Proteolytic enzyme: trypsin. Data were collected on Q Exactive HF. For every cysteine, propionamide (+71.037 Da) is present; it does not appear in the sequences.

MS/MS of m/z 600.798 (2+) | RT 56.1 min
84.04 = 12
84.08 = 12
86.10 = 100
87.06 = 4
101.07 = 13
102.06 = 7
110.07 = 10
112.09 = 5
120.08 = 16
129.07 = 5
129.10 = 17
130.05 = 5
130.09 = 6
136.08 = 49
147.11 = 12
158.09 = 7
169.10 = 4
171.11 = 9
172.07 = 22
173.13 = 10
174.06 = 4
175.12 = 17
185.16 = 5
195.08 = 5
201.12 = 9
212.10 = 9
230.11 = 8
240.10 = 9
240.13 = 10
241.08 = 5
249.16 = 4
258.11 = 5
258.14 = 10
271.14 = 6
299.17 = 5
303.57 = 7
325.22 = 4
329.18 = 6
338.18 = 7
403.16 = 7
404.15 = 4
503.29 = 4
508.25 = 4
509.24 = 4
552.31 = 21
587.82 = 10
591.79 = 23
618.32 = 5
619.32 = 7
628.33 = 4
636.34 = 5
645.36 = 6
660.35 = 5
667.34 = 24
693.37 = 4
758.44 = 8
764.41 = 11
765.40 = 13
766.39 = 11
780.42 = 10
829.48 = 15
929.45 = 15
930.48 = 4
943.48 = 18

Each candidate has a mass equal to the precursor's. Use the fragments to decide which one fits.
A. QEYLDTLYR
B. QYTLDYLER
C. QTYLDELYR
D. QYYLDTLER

Pick A, QEYLDTLYR. Matched fragment ions of the b and y series: 7 for A, 1 for B, 3 for C and 1 for D.

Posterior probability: 99%
Fragment matches: 86.10 immonium L/I, 136.08 immonium Y, 667.34 y5, 591.79 precursor-H2O++, 552.31 y4, 943.48 y7, 175.12 y1, 101.07 a1, 84.04 immonium E-H2O, 780.42 y6, 240.10 b2-H2O, 230.11 a2, 403.16 b3-H2O, 158.09 y1-NH3, 102.06 immonium E, 338.18 y2, 112.09 immonium R-NH3, 258.11 b2, 241.08 b2-NH3, 404.15 b3-NH3